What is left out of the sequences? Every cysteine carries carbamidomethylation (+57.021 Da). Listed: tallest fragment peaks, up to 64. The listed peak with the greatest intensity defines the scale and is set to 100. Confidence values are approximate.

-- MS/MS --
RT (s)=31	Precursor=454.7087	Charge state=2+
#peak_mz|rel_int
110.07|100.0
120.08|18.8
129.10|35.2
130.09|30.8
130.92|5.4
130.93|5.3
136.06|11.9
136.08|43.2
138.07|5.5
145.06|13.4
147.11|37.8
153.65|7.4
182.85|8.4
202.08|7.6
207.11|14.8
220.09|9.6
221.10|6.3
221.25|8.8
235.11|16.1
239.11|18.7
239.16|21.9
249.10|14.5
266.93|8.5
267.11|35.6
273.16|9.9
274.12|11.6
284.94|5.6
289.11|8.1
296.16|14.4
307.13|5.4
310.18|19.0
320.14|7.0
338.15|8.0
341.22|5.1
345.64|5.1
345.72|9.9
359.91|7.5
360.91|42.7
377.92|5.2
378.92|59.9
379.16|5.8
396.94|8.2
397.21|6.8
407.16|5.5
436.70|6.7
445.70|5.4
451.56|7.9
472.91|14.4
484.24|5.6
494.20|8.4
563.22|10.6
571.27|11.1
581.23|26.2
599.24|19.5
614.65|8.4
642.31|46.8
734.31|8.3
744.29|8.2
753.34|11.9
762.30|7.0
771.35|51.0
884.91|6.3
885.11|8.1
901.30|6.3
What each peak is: y1 +K at 147.11; y2 +Y at 310.18; y3 +S at 397.21; y4 +S at 484.24; y5 +S at 571.27; y6 +A at 642.31; y7 +E at 771.35; b2 +HE at 267.11; b3 +A at 338.15; b6 +SSS at 599.24; b7 +Y at 762.30; y1-H2O at 129.10; y1-NH3 at 130.09; y7-H2O at 753.34; b2-H2O at 249.10; b3-H2O at 320.14; b4-H2O at 407.16; b5-H2O at 494.20; b6-H2O at 581.23; b7-H2O at 744.29; a2 at 239.11; a7 at 734.31; parent-H2O^2 at 445.70; immonium H at 110.07; immonium Y at 136.08
First choice: HEASSSYK - near certain
Elemental formula: C38H57N11O15
Precursor error: -0.8 ppm
Backbone bonds with an ion: 7 of 7
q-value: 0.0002
Source protein: Saccharopepsin (PEP4, P07267)
Position in protein: 135-142
Species: Saccharomyces cerevisiae

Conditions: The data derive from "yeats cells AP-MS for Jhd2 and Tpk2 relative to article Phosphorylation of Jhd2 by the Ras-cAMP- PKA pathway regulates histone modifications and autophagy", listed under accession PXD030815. The sample originates from Saccharomyces cerevisiae. Yeast grown in YPD to OD600 1.0; bead-beater lysis; anti-FLAG or IgG bead pull-down of tagged bait; on-bead reduction, alkylation, trypsin digestion; C18 desalting; nanoLC (PepMap C18, 70 min gradient) on Q Exactive HF, DDA; Proteome Discoverer search with phosphosites. Sample details: material: affinity-purified protein complexes from cell lysate; medium: YPD rich medium; time: grown to OD600 1.0; extract: anti-FLAG or IgG bead affinity purification, on-bead trypsin digest. The peptides result from digestion with trypsin. The instrument was Q Exactive HF, and the fragmentation method was HCD.